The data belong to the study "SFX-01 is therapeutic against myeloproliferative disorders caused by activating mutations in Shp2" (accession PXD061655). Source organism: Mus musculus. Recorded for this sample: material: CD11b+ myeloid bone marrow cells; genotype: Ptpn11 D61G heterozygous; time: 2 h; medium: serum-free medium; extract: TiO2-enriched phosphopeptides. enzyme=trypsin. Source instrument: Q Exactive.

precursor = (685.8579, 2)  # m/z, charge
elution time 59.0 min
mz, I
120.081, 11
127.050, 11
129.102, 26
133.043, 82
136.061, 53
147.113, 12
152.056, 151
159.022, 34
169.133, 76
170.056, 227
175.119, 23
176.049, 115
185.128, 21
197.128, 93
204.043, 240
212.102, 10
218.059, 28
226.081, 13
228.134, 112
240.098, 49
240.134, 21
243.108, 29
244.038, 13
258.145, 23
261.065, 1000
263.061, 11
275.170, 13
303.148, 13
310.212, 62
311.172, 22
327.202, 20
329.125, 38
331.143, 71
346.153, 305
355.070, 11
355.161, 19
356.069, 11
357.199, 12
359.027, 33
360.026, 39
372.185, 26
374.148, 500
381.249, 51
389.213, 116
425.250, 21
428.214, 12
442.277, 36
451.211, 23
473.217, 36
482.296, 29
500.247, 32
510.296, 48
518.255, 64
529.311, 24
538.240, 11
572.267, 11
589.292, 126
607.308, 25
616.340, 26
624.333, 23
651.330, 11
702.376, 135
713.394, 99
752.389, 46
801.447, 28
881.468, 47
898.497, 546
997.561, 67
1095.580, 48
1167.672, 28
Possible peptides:
- (carb)-C(cam)GLVPVLAENQK (prob. 90%)
Modified residues: carbamylation on the N-terminus and carbamidomethylation on C1 | Calculated monoisotopic mass: 1369.7024 Da | Mass error: -0.8 ppm | Bonds covered: 11 of 11 | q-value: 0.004 | Source protein: Lactotransferrin (Ltf, P08071) | Protein positions: 423-434 | Residues the ladder does not order: none
Explained peaks: y1-H2O at 129.102, immonium C(cam) at 133.043, y1 at 147.113, VP-CO internal at 169.133, a1 at 176.049, LA internal at 185.128, VP internal at 197.128, b1 at 204.043, NQ internal at 243.108, y2-NH3 at 258.145, b2 at 261.065, y2 at 275.170, LVP internal at 310.212, a3 at 346.153, y3-NH3 at 372.185, b3 at 374.148, PVLA internal at 381.249, y3 at 389.213, LAEN internal at 428.214, b4 at 473.217, y4-H2O at 500.247, y4 at 518.255, y5-NH3 at 572.267, y5 at 589.292, PVLAEN internal at 624.333, b6-H2O at 651.330, y6 at 702.376, y7 at 801.447, y8-NH3 at 881.468, y8 at 898.497, y9 at 997.561, y11 at 1167.672